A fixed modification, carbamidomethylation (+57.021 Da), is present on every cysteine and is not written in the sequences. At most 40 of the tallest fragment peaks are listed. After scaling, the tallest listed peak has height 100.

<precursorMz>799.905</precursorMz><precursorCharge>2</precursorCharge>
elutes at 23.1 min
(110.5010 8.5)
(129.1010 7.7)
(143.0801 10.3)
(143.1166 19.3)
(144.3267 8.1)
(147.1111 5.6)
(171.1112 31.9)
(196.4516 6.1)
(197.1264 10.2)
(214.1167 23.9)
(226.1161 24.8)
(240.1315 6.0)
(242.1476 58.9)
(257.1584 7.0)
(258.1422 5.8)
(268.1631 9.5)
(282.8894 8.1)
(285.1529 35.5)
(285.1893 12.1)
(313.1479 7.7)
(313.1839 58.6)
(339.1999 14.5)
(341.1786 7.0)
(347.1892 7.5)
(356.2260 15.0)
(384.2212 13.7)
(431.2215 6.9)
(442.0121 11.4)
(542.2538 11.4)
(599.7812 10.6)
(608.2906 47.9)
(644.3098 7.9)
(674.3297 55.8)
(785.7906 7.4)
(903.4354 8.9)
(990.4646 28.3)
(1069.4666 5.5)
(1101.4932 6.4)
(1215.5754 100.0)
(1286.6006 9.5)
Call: AVAAAPQSTQPTEAEK
Posterior probability: 99%
Next best: none
Molecular formula: C67H111N19O26 | Monoisotopic mass: 1597.7948 Da | Neutral mass: 1597.795 Da
Matched peaks: y11 = 1215.58 | b3 = 242.15 | b4 = 313.18 | y6 = 674.33 | y11^2 = 608.29 | b2 = 171.11 | y9 = 990.46 | int. PQ = 226.12 | int. AAA = 214.12 | a2 = 143.12 | a5 = 356.23 | b5 = 384.22 | a4 = 285.19 | int. PQSTQ = 542.25 | y11-NH3^2 = 599.78 | int. AA = 143.08 | y12 = 1286.60 | y8 = 903.44 | y1-H2O = 129.10 | int. PQS = 313.15 | y3 = 347.19 | y10-NH3 = 1101.49 | int. AAP = 240.13 | y2-H2O = 258.14 | y1 = 147.11

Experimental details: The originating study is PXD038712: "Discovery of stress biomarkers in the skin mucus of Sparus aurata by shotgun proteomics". The sample was obtained from Sparus aurata. Experimental condition: material: skin mucus; treatment: repeated net-handling. The proteins were cleaved with trypsin. Measured on Q Exactive.